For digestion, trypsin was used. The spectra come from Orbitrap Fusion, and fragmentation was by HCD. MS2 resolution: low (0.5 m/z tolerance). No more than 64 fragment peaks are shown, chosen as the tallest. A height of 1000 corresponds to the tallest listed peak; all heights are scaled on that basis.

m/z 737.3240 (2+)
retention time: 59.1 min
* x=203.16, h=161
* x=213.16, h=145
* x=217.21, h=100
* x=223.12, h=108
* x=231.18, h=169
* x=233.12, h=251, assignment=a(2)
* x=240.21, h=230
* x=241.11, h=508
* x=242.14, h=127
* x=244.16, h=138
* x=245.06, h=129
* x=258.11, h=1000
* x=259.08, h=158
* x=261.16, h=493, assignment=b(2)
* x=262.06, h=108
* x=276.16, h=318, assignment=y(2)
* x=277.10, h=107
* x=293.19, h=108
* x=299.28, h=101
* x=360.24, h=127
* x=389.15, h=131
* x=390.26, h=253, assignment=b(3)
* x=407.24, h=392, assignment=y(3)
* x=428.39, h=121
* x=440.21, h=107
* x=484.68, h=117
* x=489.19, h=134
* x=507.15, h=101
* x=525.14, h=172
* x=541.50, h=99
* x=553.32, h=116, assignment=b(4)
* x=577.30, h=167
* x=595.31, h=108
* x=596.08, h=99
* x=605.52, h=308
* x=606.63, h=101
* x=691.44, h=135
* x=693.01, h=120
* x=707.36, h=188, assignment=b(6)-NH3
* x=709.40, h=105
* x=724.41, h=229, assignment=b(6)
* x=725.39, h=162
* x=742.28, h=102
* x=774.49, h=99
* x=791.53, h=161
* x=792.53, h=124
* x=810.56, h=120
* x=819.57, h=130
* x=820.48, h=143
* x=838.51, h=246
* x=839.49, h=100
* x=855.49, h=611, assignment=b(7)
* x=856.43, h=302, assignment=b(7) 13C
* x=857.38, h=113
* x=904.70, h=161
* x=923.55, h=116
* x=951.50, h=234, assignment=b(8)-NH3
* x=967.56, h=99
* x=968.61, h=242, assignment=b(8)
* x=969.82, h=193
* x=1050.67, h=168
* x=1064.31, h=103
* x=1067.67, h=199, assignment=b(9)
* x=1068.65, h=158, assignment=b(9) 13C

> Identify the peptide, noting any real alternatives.
#1 LM[Oxidation]EYGNMLVMEQ (confidence 0.98)

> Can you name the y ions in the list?
y2 and y3.

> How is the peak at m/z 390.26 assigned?
The ion at m/z 390.26 is b(3), corresponding to the first 3 residues (LME), charge 1+.

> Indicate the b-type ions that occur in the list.
b2, b3, b4, b6, b7, b8 and b9.

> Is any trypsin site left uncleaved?
Count: 0.